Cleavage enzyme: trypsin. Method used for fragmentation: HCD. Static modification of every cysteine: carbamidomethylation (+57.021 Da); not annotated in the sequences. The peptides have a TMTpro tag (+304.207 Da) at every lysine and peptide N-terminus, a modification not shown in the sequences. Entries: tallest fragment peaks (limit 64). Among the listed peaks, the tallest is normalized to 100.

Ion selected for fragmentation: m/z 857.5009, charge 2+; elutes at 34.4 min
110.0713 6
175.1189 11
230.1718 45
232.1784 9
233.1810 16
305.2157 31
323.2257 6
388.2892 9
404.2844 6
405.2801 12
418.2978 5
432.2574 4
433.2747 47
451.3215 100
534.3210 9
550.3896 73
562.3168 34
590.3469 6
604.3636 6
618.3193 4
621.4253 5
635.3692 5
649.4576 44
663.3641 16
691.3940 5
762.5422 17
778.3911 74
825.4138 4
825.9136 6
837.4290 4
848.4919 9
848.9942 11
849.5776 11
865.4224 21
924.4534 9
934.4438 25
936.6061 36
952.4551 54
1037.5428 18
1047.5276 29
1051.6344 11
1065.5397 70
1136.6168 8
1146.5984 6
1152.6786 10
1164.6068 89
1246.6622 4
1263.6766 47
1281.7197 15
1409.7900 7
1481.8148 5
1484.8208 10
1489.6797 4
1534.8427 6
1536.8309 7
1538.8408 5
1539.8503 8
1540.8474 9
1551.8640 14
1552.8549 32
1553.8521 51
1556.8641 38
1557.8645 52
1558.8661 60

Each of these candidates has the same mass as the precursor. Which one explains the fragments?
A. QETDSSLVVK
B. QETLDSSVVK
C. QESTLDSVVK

A, namely QETDSSLVVK. For the b and y ions, the match counts are 18 for A, 12 for B and 10 for C.

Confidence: 99%
Fragment annotation: 451.3215 (y1 +K) | 550.3896 (y2 +V) | 649.4576 (y3 +V) | 762.5422 (y4 +L) | 849.5776 (y5 +S) | 936.6061 (y6 +S) | 1051.6344 (y7 +D) | 1152.6786 (y8 +T) | 1281.7197 (y9 +E) | 433.2747 (b1 +Q) | 562.3168 (b2 +E) | 663.3641 (b3 +T) | 778.3911 (b4 +D) | 865.4224 (b5 +S) | 952.4551 (b6 +S) | 1065.5397 (b7 +L) | 1164.6068 (b8 +V) | 1263.6766 (b9 +V) | 934.4438 (b6-H2O) | 1047.5276 (b7-H2O) | 1146.5984 (b8-H2O) | 405.2801 (a1) | 534.3210 (a2) | 635.3692 (a3) | 837.4290 (a5) | 1037.5428 (a7) | 1136.6168 (a8) | 848.4919 (prec-H2O²⁺) | 305.2157 (intact tag) | 848.9942 (prec-H2O²⁺ iso1)